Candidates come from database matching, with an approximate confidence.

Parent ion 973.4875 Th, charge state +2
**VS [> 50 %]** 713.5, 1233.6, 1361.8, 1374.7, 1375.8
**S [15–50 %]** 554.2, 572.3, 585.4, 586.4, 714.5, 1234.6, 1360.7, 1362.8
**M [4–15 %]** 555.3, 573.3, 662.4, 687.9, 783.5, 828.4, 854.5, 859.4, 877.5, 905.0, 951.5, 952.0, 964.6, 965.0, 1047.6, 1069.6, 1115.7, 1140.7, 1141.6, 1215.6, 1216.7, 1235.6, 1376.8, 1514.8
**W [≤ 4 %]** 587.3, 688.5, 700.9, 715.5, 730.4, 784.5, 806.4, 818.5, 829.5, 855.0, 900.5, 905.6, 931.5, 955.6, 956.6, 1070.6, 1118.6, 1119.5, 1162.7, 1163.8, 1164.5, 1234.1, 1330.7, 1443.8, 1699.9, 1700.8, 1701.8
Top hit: HTFADPHAGLADPAWLAR
Certainty: 99%
Also possible: none in contention
Mods: none | Calculated mass: 1944.9595 Da | Precursor mass error: +0.5 ppm | Matched intensity: 61% | Source protein: Metalloprotease PmbA (pmbA, A0A1E7YQQ0) | Precursor neutral mass: 1944.960 Da | Order taken from the database: F3-D5, P6-H7, G9-L10, A14-L16, A17-R18
Matched peaks: 713.5 is y6, 828.4 is y7, 1069.6 is y10, 1140.7 is y11, 1374.7 is y13, 687.9 is y13 2+, 854.5 is y16 2+, 905.0 is y17 2+, 572.3 is b5, 806.4 is b7, 877.5 is b8, 1047.6 is b10, 1118.6 is b11, 1233.6 is b12, 1330.7 is b13, 1700.8 is b16, 554.2 is b5-H2O, 859.4 is b8-H2O, 1215.6 is b12-H2O, 964.6 is p-H2O 2+, 573.3 is b5 isotope, 714.5 is y6 isotope, 829.5 is y7 isotope, 1070.6 is y10 isotope, 1119.5 is b11 isotope, 1141.6 is y11 isotope, 1216.7 is b12-H2O isotope, 1375.8 is y13 isotope, 1701.8 is b16 isotope

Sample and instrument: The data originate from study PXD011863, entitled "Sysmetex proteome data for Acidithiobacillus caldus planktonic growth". Derived from Acidithiobacillus caldus. Conditions of this sample: material: planktonic cells. The digesting enzyme was trypsin. The experiment used LTQ Orbitrap Elite as its mass spectrometer. Fragment tolerance: 0.5 m/z.